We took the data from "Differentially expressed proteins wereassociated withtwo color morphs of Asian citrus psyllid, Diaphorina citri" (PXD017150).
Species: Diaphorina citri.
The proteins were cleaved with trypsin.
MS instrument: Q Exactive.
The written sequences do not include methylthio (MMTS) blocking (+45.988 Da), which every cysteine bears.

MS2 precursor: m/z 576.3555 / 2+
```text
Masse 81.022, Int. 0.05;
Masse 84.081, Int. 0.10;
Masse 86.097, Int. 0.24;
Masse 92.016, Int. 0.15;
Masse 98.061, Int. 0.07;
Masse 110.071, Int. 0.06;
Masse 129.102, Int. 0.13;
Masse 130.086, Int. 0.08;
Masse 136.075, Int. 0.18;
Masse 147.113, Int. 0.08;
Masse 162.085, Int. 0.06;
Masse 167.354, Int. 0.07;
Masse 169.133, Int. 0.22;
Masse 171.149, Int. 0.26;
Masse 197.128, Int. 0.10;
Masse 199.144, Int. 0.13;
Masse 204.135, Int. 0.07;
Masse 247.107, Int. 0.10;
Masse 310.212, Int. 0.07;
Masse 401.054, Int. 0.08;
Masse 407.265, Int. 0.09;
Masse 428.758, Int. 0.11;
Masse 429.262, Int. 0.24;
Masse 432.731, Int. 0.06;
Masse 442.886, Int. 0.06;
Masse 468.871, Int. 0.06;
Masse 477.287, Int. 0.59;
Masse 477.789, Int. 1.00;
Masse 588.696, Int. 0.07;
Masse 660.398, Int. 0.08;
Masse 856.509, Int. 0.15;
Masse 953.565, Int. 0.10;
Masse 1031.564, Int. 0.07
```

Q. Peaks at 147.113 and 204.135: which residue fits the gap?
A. The residue mass of glycine (G) is 57.021, which matches the gap of 57.022.

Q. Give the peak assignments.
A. {"477.287": "y9 2+", "171.149": "a2", "86.097": "immonium L/I", "856.509": "y8", "129.102": "y1-H2O", "199.144": "b2", "428.758": "y8 2+", "953.565": "y9", "84.081": "immonium K-NH3", "407.265": "PPVL internal", "660.398": "y6", "147.113": "y1", "130.086": "y1-NH3", "310.212": "PVL internal", "204.135": "y2"}

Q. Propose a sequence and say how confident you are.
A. VVPPVLIETGK
Conf.: almost certain, 99%

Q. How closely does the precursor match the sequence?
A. The error is +0.2 ppm relative to the theoretical m/z of 576.3554.